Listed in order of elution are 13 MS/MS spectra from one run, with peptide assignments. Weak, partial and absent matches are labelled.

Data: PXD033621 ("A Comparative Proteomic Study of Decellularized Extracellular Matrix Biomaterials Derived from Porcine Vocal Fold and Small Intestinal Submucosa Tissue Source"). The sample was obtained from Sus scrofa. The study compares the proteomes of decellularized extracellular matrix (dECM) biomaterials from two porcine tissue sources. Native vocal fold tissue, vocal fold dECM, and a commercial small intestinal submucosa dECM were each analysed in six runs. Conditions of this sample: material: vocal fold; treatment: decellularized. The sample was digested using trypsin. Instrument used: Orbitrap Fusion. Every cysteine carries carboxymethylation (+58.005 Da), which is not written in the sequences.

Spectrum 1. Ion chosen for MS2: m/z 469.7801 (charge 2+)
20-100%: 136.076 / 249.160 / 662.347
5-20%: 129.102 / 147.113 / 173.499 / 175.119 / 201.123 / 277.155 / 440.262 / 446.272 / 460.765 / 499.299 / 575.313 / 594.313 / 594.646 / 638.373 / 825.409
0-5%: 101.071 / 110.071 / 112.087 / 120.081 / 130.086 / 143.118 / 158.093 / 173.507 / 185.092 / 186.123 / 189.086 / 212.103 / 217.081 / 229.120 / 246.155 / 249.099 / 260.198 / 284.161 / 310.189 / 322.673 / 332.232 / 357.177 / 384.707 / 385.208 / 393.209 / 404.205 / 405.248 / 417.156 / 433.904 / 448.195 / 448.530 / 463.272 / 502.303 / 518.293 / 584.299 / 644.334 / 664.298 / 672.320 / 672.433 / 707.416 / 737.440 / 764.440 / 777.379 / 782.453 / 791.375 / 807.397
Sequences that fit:
#1 [+42.0106]-AAVRPGLGR (prob. 90%)
Mass error: -0.1 ppm | Observed mass: 937.546 Da
Labelled peaks:
ion	m/z
R-NH3 immonium	112.09
y1-NH3	158.09
y1	175.12
b2	185.09
b3	284.16
b4	440.26
y5	499.30
y6-NH3	638.37
b7	707.42
y7-NH3	737.44
b8	764.44
Looks chimeric with: LYSESLAR/2 at m/z 469.75, with y2 246.16, b2 277.16, y4 446.27, y5 575.31, y6 662.35, y7 825.41

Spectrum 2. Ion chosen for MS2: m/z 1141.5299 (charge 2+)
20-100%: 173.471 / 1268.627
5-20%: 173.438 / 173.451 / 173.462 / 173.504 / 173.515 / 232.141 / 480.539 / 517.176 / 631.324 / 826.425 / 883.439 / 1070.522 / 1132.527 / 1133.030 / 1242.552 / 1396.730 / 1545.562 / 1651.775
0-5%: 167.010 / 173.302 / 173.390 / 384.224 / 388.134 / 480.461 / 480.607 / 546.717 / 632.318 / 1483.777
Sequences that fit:
#1 [+42.0106]-SEEENPASKPTPVQDVQGDGR (prob. 90%)
Mass error: -0.3 ppm | Observed mass: 2281.045 Da
Labelled peaks:
ion	m/z
y2	232.14
int PASK	384.22
b3	388.13
b4	517.18
y6	631.32
y16^2	826.43
y17^2	883.44
y10	1070.52
parent-H2O^2	1132.53
parent-NH3^2	1133.03
y12	1268.63
y13	1396.73
y14	1483.78
b15	1651.78

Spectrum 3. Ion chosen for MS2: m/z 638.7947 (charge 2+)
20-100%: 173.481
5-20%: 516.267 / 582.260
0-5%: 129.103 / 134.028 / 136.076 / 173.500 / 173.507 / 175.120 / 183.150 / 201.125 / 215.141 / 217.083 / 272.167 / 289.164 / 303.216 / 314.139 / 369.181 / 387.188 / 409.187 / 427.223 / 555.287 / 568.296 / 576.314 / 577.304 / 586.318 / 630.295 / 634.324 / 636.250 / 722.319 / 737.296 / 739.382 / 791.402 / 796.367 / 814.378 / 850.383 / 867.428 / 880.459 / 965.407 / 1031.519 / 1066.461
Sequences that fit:
#1 LPTDLTACDNR (prob. 90%)
Mass error: -1.3 ppm | Observed mass: 1275.575 Da
Labelled peaks:
ion	m/z
y1	175.12
a2	183.15
y2	289.16
b4	427.22
y10^2	582.26
parent-NH3^2	630.30
y5	636.25
y6	737.30
y7	850.38
y8	965.41
y9	1066.46

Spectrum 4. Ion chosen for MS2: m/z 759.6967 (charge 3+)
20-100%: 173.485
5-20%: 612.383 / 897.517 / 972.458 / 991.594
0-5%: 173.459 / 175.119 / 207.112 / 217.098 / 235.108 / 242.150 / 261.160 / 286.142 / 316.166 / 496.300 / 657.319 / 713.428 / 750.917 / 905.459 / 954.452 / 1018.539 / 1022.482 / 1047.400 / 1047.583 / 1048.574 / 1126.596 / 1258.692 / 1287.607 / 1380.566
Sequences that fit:
#1 FSVPFQHFCGGDPSTPIQVR (prob. 90%)
Mass error: -0.1 ppm | Observed mass: 2276.068 Da
Labelled peaks:
ion	m/z
y1	175.12
a2	207.11
b2-H2O	217.10
b2	235.11
int PST	286.14
b3-H2O	316.17
y5	612.38
int PFQHF	657.32
y6	713.43
y8	897.52
y17^2	972.46
y11	1126.60
y12	1287.61
b12	1380.57

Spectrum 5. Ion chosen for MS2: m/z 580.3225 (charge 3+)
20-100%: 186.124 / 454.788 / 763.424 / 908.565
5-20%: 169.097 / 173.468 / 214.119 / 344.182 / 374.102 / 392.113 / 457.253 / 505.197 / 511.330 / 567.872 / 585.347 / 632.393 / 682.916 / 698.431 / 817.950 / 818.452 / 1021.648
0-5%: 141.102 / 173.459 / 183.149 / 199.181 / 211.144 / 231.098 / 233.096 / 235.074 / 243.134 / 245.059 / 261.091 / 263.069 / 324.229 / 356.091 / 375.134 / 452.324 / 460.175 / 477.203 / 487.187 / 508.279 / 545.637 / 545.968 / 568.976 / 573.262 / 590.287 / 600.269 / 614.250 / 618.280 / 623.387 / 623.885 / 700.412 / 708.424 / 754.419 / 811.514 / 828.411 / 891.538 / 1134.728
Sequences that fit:
#1 NVCTELLPLIKPQGR (prob. 99%)
Mass error: +0.5 ppm | Observed mass: 1737.946 Da
Labelled peaks:
ion	m/z
int LP-CO	183.15
a2	186.12
int LP	211.14
b2	214.12
int TE	231.10
int VC-CO	233.10
int CT-CO	235.07
int EL	243.13
int CT-H2O	245.06
int VC	261.09
int CT	263.07
int LLP	324.23
int TEL	344.18
int CTE-H2O	374.10
b3	375.13
int CTE	392.11
int PLIK	452.32
y8^2	454.79
y4	457.25
int CTEL	505.20
y9^2	511.33
y10^2	567.87
y5	585.35
y11-H2O^2	623.39
y11-NH3^2	623.89
y11^2	632.39
y12^2	682.92
y6	698.43
b13^2	754.42
y13^2	763.42
y7	811.51
y8-NH3	891.54
y8	908.57
y9	1021.65
y10	1134.73

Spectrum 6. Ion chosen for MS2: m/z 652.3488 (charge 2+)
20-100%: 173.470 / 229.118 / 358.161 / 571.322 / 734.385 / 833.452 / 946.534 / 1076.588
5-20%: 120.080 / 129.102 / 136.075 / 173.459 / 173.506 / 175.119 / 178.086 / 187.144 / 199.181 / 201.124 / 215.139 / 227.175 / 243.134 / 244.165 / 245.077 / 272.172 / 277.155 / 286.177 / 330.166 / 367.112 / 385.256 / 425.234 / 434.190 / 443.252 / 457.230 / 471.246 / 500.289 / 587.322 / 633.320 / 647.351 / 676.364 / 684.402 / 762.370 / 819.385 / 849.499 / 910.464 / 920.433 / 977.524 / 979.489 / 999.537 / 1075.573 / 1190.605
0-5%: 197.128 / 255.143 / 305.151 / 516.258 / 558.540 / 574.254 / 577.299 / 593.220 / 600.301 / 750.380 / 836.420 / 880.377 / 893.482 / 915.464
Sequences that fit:
#1 IDEIVSFDLPR (prob. 99%)
Mass error: +0.8 ppm | Observed mass: 1302.683 Da
Labelled peaks:
ion	m/z
F immonium	120.08
y1	175.12
a2	201.12
int EI-CO	215.14
b2	229.12
int EI	243.13
int DE	245.08
y2-NH3	255.14
y2	272.17
a3	330.17
b3	358.16
y3	385.26
a4	443.25
int DEIV	457.23
b4	471.25
y4	500.29
y5	647.35
y6	734.39
y7	833.45
y8	946.53
y9	1075.57
y10	1190.61

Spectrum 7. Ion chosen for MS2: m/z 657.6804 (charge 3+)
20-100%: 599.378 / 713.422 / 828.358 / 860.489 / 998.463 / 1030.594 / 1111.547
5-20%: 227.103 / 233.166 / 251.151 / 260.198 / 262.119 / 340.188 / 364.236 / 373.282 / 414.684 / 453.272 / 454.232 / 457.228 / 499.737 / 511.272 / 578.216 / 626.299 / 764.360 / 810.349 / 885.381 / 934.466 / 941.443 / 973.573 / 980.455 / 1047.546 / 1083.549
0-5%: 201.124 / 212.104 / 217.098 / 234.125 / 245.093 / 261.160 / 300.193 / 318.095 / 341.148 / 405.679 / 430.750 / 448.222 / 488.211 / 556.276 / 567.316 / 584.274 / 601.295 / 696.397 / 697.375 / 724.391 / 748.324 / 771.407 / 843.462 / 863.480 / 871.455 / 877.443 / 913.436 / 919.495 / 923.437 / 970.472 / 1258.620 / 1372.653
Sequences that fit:
#1 IHLM[+15.9949]NSDIGLFNPELLK with an M+1 precursor (prob. 90%)
Observed mass: 1970.019 Da (M+1 peak)
Labelled peaks:
ion	m/z
int NP	212.10
int PE	227.10
int LF-CO	233.17
int FN-CO	234.13
b2	251.15
y2	260.20
int LF	261.16
int FN	262.12
y5^2	300.19
int PEL	340.19
int NPE	341.15
b3	364.24
y3	373.28
b7-NH3^2	405.68
y7^2	430.75
int PELL	453.27
int NPEL	454.23
b4	511.27
y5	599.38
y6-NH3	696.40
y6	713.42
b7-NH3	810.35
y7-NH3	843.46
y7	860.49
b8-NH3	923.44
y8	973.57
b9-NH3	980.46
y9	1030.59

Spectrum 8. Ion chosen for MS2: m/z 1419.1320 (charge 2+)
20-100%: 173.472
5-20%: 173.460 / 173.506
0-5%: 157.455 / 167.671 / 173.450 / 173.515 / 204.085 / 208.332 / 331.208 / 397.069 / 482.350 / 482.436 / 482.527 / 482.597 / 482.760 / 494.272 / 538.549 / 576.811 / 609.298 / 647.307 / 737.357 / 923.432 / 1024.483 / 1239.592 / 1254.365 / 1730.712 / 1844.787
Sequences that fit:
#1 LSESVYTDVLDQSCSQTWQDYGVR (prob. 90%)
Mass error: -0.1 ppm | Observed mass: 2836.249 Da
Labelled peaks:
ion	m/z
y3	331.21
y4	494.27
y5	609.30
y6	737.36
y7	923.43
y8	1024.48
y14	1730.71

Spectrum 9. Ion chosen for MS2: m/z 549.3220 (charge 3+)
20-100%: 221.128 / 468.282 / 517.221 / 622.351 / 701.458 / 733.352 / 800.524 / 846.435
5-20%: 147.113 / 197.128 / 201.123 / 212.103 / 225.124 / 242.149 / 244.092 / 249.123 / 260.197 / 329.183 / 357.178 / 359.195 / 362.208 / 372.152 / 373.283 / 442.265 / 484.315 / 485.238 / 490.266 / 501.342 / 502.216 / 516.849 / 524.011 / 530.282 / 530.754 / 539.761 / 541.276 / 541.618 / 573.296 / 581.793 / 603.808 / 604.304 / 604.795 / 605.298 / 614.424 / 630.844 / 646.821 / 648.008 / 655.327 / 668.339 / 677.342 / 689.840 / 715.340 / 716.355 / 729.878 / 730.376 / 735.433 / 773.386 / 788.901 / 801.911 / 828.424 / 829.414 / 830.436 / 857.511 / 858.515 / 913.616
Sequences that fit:
#1 TFIQDQLVSLQILK (prob. 99%)
Mass error: -0.5 ppm | Observed mass: 1644.944 Da
Labelled peaks:
ion	m/z
y1	147.11
int SL	201.12
a2	221.13
int IQ	242.15
int QD	244.09
b2	249.12
y2	260.20
int SLQ	329.18
int IQD	357.18
b3	362.21
int QDQ	372.15
y3	373.28
int SLQI	442.27
y4-NH3	484.32
int IQDQ	485.24
b4	490.27
y4	501.34
b5	605.30
y5	614.42
y6	701.46
b6-H2O	715.34
b6	733.35
y7	800.52
b7-H2O	828.42
b7-NH3	829.41
b7	846.44
y8	913.62

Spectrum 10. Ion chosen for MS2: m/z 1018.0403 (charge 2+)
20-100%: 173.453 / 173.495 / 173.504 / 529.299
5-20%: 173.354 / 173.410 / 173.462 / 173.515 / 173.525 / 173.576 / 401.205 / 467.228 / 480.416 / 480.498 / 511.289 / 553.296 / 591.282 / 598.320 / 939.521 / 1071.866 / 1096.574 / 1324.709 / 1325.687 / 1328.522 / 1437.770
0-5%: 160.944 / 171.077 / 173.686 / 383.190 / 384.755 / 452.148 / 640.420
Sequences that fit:
#1 LGQDALLDLSFAYVPPTSK (prob. 60%)
#2 other (prob. 40%)
Observed mass: 2034.066 Da
Labelled peaks:
ion	m/z
b5-H2O	467.23
y5-H2O	511.29
y5	529.30
b6	598.32
b9	939.52
y10	1096.57
y13	1437.77

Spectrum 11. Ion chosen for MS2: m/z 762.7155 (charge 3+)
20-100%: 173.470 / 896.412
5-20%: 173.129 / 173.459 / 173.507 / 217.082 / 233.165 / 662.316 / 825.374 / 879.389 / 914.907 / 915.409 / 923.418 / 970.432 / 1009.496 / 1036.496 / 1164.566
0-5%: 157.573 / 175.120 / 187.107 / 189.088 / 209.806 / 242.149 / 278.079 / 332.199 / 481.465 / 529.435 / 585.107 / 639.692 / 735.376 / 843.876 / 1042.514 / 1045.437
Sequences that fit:
#1 FLAITTDCLQLLAYGNQESK (prob. 45%)
#2 FLAITTDCLQILAYGNQESK (prob. 45%)
Observed mass: 2285.125 Da
Labelled peaks (first sequence):
ion	m/z
a2	233.17
b3	332.20
y6	662.32
y7	825.37
y8-NH3	879.39
y8	896.41
b8	923.42
y9	1009.50
b9	1036.50
b10	1164.57

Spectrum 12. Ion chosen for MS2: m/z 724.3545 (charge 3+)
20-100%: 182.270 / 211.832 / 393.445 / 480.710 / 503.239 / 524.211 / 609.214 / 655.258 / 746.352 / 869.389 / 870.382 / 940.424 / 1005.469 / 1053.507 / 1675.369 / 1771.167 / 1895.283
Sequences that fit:
#1 TQGNVFATDAILATLMSCTR (prob. 90%)
Mass error: +0.8 ppm | Observed mass: 2170.042 Da
Labelled peaks:
ion	m/z
y4	524.21
y5	655.26
y7	869.39
y8	940.42
b10	1005.47
y9	1053.51

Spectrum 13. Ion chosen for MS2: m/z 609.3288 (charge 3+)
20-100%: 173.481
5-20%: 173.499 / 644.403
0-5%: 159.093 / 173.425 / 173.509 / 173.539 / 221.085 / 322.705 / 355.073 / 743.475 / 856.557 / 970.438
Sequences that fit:
#1 SSAFDYLWIVPISSIK (prob. 60%)
#2 other (prob. 40%)
Observed mass: 1824.965 Da
Labelled peaks:
ion	m/z
W immonium	159.09
y6^2	322.71
y6	644.40
y7	743.48
y8	856.56
b8	970.44